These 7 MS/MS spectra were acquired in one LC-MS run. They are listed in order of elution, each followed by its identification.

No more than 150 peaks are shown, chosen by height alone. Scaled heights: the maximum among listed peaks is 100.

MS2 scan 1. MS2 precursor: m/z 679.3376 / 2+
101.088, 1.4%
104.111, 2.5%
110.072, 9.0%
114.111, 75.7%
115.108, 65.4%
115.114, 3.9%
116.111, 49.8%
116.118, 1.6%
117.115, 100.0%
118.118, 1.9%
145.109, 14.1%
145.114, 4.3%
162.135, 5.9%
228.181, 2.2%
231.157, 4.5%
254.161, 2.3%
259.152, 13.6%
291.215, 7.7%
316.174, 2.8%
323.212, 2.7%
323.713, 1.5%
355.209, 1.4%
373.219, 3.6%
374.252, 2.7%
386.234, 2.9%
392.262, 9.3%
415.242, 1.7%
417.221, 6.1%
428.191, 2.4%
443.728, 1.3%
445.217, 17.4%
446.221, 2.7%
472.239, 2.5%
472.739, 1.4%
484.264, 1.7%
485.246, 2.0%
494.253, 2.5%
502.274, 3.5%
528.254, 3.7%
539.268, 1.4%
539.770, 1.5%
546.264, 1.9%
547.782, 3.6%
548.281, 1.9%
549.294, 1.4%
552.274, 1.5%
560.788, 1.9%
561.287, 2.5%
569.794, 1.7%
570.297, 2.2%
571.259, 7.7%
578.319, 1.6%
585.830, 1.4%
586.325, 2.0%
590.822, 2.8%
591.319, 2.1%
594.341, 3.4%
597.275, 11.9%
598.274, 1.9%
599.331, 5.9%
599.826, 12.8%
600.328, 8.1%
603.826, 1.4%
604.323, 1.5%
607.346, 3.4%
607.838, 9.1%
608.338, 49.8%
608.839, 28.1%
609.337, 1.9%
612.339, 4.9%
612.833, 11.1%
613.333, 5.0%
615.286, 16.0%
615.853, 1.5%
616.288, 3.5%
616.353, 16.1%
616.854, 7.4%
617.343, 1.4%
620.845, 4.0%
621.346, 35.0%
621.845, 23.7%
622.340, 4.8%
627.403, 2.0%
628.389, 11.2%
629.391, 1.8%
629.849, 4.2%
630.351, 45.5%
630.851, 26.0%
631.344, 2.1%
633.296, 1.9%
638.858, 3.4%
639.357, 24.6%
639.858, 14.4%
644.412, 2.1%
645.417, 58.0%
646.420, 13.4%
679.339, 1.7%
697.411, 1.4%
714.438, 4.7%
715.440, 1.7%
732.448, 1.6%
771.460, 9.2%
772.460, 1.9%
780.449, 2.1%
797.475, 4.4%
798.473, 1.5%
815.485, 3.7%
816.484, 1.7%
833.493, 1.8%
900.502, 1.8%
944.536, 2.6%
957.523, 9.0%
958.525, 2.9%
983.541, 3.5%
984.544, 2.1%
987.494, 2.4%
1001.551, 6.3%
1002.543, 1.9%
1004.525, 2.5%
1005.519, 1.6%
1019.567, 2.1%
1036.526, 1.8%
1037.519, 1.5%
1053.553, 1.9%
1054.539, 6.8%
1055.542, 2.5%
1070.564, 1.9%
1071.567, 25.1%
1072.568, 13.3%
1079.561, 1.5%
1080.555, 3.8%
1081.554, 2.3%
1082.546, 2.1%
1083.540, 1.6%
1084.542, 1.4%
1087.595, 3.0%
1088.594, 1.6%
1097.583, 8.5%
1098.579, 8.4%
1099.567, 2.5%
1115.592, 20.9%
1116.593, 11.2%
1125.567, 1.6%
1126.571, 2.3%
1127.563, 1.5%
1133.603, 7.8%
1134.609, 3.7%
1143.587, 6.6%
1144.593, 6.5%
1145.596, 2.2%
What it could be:
  [iTRAQ4plex]-NGETS[Phospho]PRTK[iTRAQ4plex] (0.98)
Modified residues: an iTRAQ 4-plex tag on the N-terminus, phosphorylation on S5 and an iTRAQ 4-plex tag on K9
Precursor mass error: -2.6 ppm
Explained intensity: 50%
Organism: Mus musculus
Residues the ladder does not order: P6-R7
Identified fragments: 114.111 = tag reporter | 115.108 = tag reporter | 115.114 = tag reporter | 116.111 = tag reporter | 116.118 = tag reporter | 117.115 = tag reporter | 118.118 = tag reporter isotope | 145.109 = cleaved tag | 231.157 = a1 | 259.152 = b1 | 291.215 = y1 | 316.174 = b2 | 323.212 = y4^2 | 323.713 = y4^2 isotope | 355.209 = internal PRT | 374.252 = y2-H2O | 392.262 = y2 | 417.221 = a3 | 428.191 = b3-NH3 | 445.217 = b3 | 446.221 = b3 isotope | 485.246 = b8-H3PO4^2 | 528.254 = b4-H2O | 546.264 = b4 | 615.286 = b5-H3PO4 | 616.288 = b5-H3PO4 isotope | 627.403 = y4-H2O | 628.389 = y4-NH3 | 629.391 = y4-NH3 isotope | 630.351 = p-H3PO4^2 | 630.851 = p-H3PO4^2 isotope | 645.417 = y4 | 646.420 = y4 isotope | 679.339 = p^2 | 714.438 = y5-H3PO4 | 715.440 = y5-H3PO4 isotope | 815.485 = y6-H3PO4 | 816.484 = y6-H3PO4 isotope | 944.536 = y7-H3PO4 | 1001.551 = y8-H3PO4

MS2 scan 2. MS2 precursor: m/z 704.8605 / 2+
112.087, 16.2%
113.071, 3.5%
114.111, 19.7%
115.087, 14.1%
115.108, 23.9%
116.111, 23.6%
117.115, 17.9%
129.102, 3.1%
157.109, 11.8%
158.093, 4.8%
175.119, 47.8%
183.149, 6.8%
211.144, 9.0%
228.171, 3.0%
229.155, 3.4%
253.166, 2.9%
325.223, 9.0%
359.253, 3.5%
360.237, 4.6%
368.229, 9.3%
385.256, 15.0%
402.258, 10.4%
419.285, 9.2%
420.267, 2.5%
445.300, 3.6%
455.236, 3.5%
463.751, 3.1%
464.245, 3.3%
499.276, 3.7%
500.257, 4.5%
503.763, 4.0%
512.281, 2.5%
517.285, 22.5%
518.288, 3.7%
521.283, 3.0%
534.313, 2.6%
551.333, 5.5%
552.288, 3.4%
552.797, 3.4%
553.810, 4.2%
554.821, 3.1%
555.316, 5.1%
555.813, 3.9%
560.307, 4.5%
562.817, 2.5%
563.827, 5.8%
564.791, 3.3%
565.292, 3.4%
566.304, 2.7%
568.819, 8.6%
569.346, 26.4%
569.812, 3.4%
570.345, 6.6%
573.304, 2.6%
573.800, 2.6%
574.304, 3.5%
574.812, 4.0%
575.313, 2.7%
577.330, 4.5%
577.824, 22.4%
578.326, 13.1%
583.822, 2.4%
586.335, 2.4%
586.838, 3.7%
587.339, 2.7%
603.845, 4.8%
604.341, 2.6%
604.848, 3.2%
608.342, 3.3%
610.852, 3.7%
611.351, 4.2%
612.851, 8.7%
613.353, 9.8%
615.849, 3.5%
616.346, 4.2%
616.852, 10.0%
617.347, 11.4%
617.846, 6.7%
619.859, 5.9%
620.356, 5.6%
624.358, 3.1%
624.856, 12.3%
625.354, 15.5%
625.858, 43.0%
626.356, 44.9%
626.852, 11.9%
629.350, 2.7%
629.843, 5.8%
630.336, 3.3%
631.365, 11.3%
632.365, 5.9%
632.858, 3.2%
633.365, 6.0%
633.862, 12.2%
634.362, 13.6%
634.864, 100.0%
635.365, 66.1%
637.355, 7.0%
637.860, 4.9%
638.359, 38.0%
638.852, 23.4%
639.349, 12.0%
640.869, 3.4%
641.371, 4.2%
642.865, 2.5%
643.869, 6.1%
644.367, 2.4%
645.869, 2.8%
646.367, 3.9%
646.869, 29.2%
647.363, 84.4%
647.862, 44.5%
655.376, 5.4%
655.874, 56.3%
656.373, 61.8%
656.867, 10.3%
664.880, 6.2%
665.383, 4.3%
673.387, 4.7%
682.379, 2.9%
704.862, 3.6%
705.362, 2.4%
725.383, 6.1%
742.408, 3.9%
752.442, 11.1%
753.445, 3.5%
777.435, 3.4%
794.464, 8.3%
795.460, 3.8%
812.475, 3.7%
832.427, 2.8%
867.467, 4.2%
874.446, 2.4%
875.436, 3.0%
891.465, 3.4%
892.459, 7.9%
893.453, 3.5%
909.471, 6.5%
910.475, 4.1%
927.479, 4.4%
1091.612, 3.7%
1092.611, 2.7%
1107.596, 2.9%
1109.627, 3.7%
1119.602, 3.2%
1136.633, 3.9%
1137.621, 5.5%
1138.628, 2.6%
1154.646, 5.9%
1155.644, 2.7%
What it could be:
  [iTRAQ4plex]-TRDRS[Phospho]PSPLR (0.85)
  [iTRAQ4plex]-TRDRSPS[Phospho]PLR (0.15)
The site of the modification is ambiguous.
Modified residues: an iTRAQ 4-plex tag on the N-terminus and phosphorylation on S5
Precursor mass error: -2.9 ppm
Explained intensity: 32%
Organism: Mus musculus
Residues the ladder does not order: T1-R2, P6-S7, P8-L9
Identified fragments (first sequence): 112.087 = R-NH3 immonium | 114.111 = tag reporter | 115.108 = tag reporter | 116.111 = tag reporter | 117.115 = tag reporter | 157.109 = y1-H2O | 158.093 = y1-NH3 | 175.119 = y1 | 368.229 = y3-NH3 | 385.256 = y3 | 402.258 = b2 | 463.751 = b7-H3PO4^2 | 499.276 = b3-H2O | 500.257 = b3-NH3 | 512.281 = b8-H3PO4^2 | 517.285 = b3 | 518.288 = b3 isotope | 551.333 = y5-H2O | 568.819 = b9-H3PO4^2 | 569.346 = y5 | 570.345 = y5 isotope | 638.359 = y6-H3PO4 | 655.376 = b4-H2O | 655.874 = p-H3PO4^2 | 656.373 = p-H3PO4^2 isotope | 673.387 = b4 | 704.862 = p^2 | 705.362 = p^2 isotope | 742.408 = b5-H3PO4 | 794.464 = y7-H3PO4 | 795.460 = y7-H3PO4 isotope | 1136.633 = b9-H3PO4

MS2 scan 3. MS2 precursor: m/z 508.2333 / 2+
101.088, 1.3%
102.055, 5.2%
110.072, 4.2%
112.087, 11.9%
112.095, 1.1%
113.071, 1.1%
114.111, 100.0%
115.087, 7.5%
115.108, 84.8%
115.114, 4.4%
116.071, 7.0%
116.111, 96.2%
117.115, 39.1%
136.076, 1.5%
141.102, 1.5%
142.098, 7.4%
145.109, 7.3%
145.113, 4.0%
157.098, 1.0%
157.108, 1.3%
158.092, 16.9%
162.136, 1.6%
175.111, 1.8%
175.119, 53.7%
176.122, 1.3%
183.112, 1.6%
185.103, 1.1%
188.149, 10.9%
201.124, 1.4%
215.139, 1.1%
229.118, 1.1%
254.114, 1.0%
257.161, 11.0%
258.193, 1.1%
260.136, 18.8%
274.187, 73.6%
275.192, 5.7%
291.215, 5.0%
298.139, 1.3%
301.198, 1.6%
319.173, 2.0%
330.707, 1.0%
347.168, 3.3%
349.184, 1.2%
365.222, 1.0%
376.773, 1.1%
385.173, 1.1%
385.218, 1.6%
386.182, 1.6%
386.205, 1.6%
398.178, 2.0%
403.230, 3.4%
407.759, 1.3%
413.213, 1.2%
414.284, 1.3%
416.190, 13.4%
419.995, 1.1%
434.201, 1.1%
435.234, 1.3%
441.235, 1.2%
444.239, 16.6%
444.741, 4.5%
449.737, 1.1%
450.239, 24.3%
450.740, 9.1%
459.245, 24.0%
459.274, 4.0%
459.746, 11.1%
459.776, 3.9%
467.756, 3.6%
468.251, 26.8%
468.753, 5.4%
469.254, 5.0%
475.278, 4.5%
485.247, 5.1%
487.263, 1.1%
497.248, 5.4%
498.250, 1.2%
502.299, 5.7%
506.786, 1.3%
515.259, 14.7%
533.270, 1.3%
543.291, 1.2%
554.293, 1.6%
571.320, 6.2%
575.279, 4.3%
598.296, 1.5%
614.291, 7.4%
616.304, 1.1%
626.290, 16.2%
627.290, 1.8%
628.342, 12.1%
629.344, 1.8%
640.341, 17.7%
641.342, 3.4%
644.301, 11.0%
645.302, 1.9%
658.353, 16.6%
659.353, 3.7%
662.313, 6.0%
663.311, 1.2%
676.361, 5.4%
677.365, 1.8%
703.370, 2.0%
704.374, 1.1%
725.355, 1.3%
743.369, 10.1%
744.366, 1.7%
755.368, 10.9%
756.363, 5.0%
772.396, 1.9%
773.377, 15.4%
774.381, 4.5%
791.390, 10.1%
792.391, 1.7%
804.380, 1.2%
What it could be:
  [iTRAQ4plex]-DSS[Phospho]VEVR (0.99)
Modified residues: an iTRAQ 4-plex tag on the N-terminus and phosphorylation on S3
Precursor mass error: +1.5 ppm
Explained intensity: 66%
Organism: Mus musculus
Residues the ladder does not order: none
Identified fragments: 102.055 = E immonium | 112.087 = R-NH3 immonium | 114.111 = tag reporter | 115.108 = tag reporter | 115.114 = tag reporter | 116.111 = tag reporter | 117.115 = tag reporter | 145.109 = cleaved tag | 157.108 = y1-H2O | 158.092 = y1-NH3 | 175.119 = y1 | 176.122 = y1 isotope | 201.124 = internal VE-CO | 229.118 = internal VE | 257.161 = y2-NH3 | 260.136 = b1 | 274.187 = y2 | 275.192 = y2 isotope | 319.173 = a2 | 347.168 = b2 | 385.218 = y3-H2O | 386.205 = y3-NH3 | 403.230 = y3 | 416.190 = b3-H3PO4 | 459.245 = p-H3PO4^2 | 459.746 = p-H3PO4^2 isotope | 502.299 = y4 | 515.259 = b4-H3PO4 | 571.320 = y5-H3PO4 | 644.301 = b5-H3PO4 | 645.302 = b5-H3PO4 isotope | 658.353 = y6-H3PO4 | 659.353 = y6-H3PO4 isotope | 743.369 = b6-H3PO4 | 744.366 = b6-H3PO4 isotope

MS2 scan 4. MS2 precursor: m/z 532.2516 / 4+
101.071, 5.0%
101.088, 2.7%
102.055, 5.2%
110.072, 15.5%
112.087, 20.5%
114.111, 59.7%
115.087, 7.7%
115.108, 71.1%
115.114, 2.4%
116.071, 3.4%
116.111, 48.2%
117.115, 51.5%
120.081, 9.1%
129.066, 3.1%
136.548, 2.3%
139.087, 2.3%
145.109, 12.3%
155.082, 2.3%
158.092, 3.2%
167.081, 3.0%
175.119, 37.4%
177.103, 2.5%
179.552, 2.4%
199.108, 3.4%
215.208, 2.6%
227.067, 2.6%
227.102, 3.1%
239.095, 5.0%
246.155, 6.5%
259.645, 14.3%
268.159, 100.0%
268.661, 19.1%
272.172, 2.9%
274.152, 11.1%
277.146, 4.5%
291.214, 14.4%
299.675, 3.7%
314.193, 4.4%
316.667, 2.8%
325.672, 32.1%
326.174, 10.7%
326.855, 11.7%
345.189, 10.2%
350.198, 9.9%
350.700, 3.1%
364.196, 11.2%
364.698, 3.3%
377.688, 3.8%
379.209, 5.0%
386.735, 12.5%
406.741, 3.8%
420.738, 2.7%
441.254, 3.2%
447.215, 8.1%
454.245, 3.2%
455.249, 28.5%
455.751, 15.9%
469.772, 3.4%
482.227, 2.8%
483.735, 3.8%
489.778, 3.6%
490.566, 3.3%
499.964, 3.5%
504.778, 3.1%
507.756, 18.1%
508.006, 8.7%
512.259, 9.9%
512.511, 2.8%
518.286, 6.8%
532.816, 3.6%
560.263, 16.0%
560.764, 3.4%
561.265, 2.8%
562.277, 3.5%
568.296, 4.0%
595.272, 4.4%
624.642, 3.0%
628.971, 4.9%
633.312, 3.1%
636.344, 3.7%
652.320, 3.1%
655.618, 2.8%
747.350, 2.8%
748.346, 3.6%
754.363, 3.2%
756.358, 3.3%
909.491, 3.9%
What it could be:
  [iTRAQ4plex]-EAPRELS[Phospho]PEQDDGFRR (0.99)
Modified residues: an iTRAQ 4-plex tag on the N-terminus and phosphorylation on S7
Precursor mass error: +2.9 ppm
Explained intensity: 76%
Organism: Mus musculus
Residues the ladder does not order: P3-R4, P8-E9, Q10-D11, G13-R15
Identified fragments: 101.071 = Q immonium | 102.055 = E immonium | 112.087 = R-NH3 immonium | 114.111 = tag reporter | 115.108 = tag reporter | 115.114 = tag reporter | 116.111 = tag reporter | 117.115 = tag reporter | 120.081 = F immonium | 145.109 = cleaved tag | 158.092 = y1-NH3 | 175.119 = y1 | 199.108 = internal PE-CO | 227.102 = internal PE | 246.155 = a1 | 259.645 = y4-NH3^2 | 268.159 = y4^2 | 268.661 = y4^2 isotope | 274.152 = b1 | 299.675 = b4^2 | 314.193 = y2-NH3 | 316.667 = y5-H2O^2 | 325.672 = y5^2 | 326.174 = y5^2 isotope | 345.189 = b2 | 364.196 = b5^2 | 364.698 = b5^2 isotope | 420.738 = b6^2 | 447.215 = y7^2 | 455.249 = b7-H3PO4^2 | 455.751 = b7-H3PO4^2 isotope | 507.756 = p-H3PO4^4 | 508.006 = p-H3PO4^4 isotope | 518.286 = y4-NH3 | 560.263 = y9^2 | 560.764 = y9^2 isotope | 561.265 = y9^2 2nd isotope | 568.296 = b9-H3PO4^2 | 633.312 = y5-NH3 | 747.350 = y6-H2O | 909.491 = b7-H3PO4

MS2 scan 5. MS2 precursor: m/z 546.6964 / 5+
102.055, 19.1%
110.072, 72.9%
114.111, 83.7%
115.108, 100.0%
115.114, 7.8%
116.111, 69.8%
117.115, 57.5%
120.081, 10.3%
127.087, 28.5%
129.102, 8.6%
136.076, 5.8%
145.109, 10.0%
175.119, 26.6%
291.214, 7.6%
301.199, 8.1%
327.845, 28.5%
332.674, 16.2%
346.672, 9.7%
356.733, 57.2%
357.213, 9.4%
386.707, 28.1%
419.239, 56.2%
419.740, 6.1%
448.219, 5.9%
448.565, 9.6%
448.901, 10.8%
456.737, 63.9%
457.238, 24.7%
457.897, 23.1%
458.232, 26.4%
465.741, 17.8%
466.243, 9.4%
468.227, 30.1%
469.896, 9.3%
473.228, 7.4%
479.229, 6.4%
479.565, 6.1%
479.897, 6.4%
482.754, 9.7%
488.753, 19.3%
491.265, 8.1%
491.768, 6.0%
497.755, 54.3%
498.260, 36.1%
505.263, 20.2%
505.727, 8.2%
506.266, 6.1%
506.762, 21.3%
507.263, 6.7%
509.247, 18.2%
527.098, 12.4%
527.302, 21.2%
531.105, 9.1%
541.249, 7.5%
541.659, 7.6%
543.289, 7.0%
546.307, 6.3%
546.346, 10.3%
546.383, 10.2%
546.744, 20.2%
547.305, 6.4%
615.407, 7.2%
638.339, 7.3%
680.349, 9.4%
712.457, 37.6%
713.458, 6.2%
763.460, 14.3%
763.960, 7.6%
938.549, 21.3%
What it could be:
  [iTRAQ4plex]-DQLRDAS[Phospho]PPPAFK[iTRAQ4plex]PEPPK[iTRAQ4plex]AR (0.90)
Modified residues: an iTRAQ 4-plex tag on the N-terminus, phosphorylation on S7, an iTRAQ 4-plex tag on K13 and an iTRAQ 4-plex tag on K18
Precursor mass error: +1.1 ppm
Explained intensity: 51%
Organism: Mus musculus
Residues the ladder does not order: D1-D5, A6-S7, P10-K13, P14-E15, P17-A19
Identified fragments: 102.055 = E immonium | 114.111 = tag reporter | 115.108 = tag reporter | 115.114 = tag reporter | 116.111 = tag reporter | 117.115 = tag reporter | 120.081 = F immonium | 145.109 = cleaved tag | 175.119 = y1 | 356.733 = y5^2 | 386.707 = b5^2 | 456.737 = b7-H3PO4^2 | 457.238 = b7-H3PO4^2 isotope | 505.263 = b8-H3PO4^2 | 505.727 = b7^2 | 527.098 = p-H3PO4^5 | 527.302 = p-H3PO4^5 isotope | 541.659 = y12^3 | 543.289 = p-NH3^5 | 615.407 = y4 | 712.457 = y5 | 713.458 = y5 isotope | 763.460 = y11^2 | 763.960 = y11^2 isotope | 938.549 = y7

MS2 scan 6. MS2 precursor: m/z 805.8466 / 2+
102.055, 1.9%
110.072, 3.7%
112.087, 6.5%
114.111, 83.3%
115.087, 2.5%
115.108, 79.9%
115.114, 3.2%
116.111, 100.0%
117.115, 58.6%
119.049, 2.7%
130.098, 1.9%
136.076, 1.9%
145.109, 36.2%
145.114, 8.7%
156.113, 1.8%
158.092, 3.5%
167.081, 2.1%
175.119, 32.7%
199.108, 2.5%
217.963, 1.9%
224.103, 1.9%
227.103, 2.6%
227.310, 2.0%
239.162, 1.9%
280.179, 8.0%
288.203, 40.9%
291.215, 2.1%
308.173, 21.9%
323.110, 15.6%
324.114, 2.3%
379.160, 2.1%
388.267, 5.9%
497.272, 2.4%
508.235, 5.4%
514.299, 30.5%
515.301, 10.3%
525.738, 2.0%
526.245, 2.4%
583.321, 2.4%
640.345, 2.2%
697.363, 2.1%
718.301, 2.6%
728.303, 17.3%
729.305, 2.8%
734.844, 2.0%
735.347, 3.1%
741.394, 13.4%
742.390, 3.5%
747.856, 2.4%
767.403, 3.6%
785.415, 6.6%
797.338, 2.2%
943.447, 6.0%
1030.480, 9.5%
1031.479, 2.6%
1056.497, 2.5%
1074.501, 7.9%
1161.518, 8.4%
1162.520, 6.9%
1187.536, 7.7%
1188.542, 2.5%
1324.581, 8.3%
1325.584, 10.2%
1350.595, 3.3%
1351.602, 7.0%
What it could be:
  [iTRAQ4plex]-YMSSDTTS[Phospho]PELR (0.95)
Modified residues: an iTRAQ 4-plex tag on the N-terminus and phosphorylation on S8
Precursor mass error: -1.9 ppm
Explained intensity: 77%
Organism: Mus musculus
Residues the ladder does not order: M2-S3, S4-D5, T6-S8, P9-E10
Identified fragments: 102.055 = E immonium | 112.087 = R-NH3 immonium | 114.111 = tag reporter | 115.108 = tag reporter | 115.114 = tag reporter | 116.111 = tag reporter | 117.115 = tag reporter | 136.076 = Y immonium | 145.109 = cleaved tag | 158.092 = y1-NH3 | 175.119 = y1 | 199.108 = internal PE-CO | 227.103 = internal PE | 280.179 = a1 | 288.203 = y2 | 308.173 = b1 | 497.272 = y4-NH3 | 508.235 = b3-H2O | 514.299 = y4 | 515.301 = y4 isotope | 526.245 = b3 | 583.321 = y5-H3PO4 | 728.303 = b5 | 729.305 = b5 isotope | 785.415 = y7-H3PO4 | 797.338 = p-NH3^2 | 1074.501 = y10-H3PO4

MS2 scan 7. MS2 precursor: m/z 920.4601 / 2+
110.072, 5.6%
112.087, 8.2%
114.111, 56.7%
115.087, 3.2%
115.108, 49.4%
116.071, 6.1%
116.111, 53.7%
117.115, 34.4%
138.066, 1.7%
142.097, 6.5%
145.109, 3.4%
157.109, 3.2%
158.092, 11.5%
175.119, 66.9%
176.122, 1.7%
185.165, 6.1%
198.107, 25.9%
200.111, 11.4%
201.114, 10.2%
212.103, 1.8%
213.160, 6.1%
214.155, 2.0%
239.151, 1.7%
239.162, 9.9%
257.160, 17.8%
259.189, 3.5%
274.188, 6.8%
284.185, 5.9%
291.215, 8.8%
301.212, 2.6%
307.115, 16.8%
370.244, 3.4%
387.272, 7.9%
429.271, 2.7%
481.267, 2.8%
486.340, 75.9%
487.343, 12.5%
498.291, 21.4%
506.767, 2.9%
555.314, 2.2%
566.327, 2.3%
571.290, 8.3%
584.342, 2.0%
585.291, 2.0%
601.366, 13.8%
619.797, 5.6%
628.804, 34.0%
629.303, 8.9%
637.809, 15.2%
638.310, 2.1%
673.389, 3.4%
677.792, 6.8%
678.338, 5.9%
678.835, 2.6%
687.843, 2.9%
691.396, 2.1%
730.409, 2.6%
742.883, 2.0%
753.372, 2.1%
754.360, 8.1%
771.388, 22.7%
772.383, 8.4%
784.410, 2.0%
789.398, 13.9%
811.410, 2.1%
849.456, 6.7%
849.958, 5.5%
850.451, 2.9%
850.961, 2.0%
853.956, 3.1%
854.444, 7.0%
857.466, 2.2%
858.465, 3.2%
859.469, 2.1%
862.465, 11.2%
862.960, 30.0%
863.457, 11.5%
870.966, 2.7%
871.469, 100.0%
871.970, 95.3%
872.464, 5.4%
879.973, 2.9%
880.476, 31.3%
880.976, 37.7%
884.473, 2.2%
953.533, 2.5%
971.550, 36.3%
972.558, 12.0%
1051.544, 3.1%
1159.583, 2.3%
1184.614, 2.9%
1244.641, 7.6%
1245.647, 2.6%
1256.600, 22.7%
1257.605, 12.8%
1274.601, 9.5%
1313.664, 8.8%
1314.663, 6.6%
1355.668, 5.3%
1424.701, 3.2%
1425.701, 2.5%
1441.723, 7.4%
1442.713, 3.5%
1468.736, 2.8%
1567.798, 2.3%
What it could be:
  [iTRAQ4plex]-RQS[Phospho]GTDLQEDVIVR (0.98)
Modified residues: an iTRAQ 4-plex tag on the N-terminus and phosphorylation on S3
Precursor mass error: +2.6 ppm
Explained intensity: 70%
Organism: Mus musculus
Residues the ladder does not order: G4-D6
Identified fragments: 112.087 = R-NH3 immonium | 114.111 = tag reporter | 115.108 = tag reporter | 116.111 = tag reporter | 117.115 = tag reporter | 145.109 = cleaved tag | 157.109 = y1-H2O | 158.092 = y1-NH3 | 175.119 = y1 | 176.122 = y1 isotope | 185.165 = internal VI-CO | 213.160 = internal VI | 257.160 = y2-NH3 | 274.188 = y2 | 301.212 = b1 | 370.244 = y3-NH3 | 387.272 = y3 | 429.271 = b2 | 486.340 = y4 | 487.343 = y4 isotope | 498.291 = b3-H3PO4 | 506.767 = b8-H3PO4^2 | 555.314 = b4-H3PO4 | 571.290 = b9-H3PO4^2 | 584.342 = y5-NH3 | 601.366 = y5 | 628.804 = b10-H3PO4^2 | 629.303 = b10-H3PO4^2 isotope | 677.792 = b10^2 | 678.338 = b11-H3PO4^2 | 678.835 = b11-H3PO4^2 isotope | 730.409 = y6 | 771.388 = b6-H3PO4 | 784.410 = b13-H3PO4^2 | 858.465 = y7 | 859.469 = y7 isotope | 871.469 = p-H3PO4^2 | 871.970 = p-H3PO4^2 isotope | 872.464 = p-H3PO4^2 2nd isotope | 884.473 = b7-H3PO4 | 953.533 = y8-H2O | 971.550 = y8 | 972.558 = y8 isotope | 1244.641 = y11 | 1245.647 = y11 isotope | 1256.600 = b10-H3PO4 | 1257.605 = b10-H3PO4 isotope | 1313.664 = y12-H3PO4 | 1314.663 = y12-H3PO4 isotope | 1355.668 = b11-H3PO4 | 1441.723 = y13-H3PO4

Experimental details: The biological source of the sample is Mus musculus. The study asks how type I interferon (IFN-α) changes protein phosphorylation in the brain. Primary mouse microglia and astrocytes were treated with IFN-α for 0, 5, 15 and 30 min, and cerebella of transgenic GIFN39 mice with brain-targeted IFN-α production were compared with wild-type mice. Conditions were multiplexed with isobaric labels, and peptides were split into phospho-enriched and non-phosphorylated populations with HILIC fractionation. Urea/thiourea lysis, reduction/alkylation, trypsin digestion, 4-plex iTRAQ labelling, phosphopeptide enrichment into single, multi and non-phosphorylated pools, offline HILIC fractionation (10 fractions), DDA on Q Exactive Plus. The sample: material: primary astrocytes; extract: singly phosphorylated peptides; fraction: 2. Proteins were cut into peptides with trypsin.